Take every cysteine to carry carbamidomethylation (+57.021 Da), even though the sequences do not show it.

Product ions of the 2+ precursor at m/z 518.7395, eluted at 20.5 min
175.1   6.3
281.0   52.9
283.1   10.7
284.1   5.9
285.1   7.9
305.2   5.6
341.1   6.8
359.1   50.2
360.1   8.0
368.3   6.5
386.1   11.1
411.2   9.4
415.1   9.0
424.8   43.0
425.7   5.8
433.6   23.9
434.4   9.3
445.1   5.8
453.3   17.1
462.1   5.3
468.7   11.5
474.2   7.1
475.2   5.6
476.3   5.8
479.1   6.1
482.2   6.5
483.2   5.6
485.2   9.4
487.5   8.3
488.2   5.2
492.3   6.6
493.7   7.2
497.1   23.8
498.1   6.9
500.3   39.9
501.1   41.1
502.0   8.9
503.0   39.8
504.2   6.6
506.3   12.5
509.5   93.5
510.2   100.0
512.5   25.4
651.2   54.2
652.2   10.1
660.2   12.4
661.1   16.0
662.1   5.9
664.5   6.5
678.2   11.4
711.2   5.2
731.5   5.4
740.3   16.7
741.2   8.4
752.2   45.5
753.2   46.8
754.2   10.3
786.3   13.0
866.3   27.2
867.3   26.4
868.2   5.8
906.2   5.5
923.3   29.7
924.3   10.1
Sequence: IGNTEM[+31.9898]PSR (probable, 90%)
PTMs: dioxidation on M6
Chemical formula: C40H69N13O17S
Calculated mass: 1035.4655 Da
Precursor mass error: -1.0 ppm
Matched intensity: 42%
Source protein: Energy-dependent translational throttle protein EttA (ettA, P0A9W4)
Residues the ladder does not order: E5-M6, P7-S8
Matched peaks: 175.1 y1, 285.1 b3, 341.1 y3-H2O, 359.1 y3, 360.1 y3 isotope, 386.1 b4, 433.6 y7²⁺, 453.3 y8-H2O²⁺, 462.1 y8²⁺, 497.1 b5-H2O, 509.5 parent-H2O²⁺, 651.2 y5, 652.2 y5 isotope, 660.2 b6-H2O, 661.1 b6-NH3, 662.1 b6-NH3 isotope, 678.2 b6, 752.2 y6, 866.3 y7, 906.2 y8-NH3, 923.3 y8, 924.3 y8 isotope

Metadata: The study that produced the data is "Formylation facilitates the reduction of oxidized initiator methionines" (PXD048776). In terms of species, the sample is from Escherichia coli. Conditions of this sample: method: C18 nanoLC, Orbitrap Fusion Lumos, positive mode, DDA CID. Peptides were produced with trypsin as the protease. Precursor fragmentation: CID. MS2 resolution: low (0.5 m/z tolerance).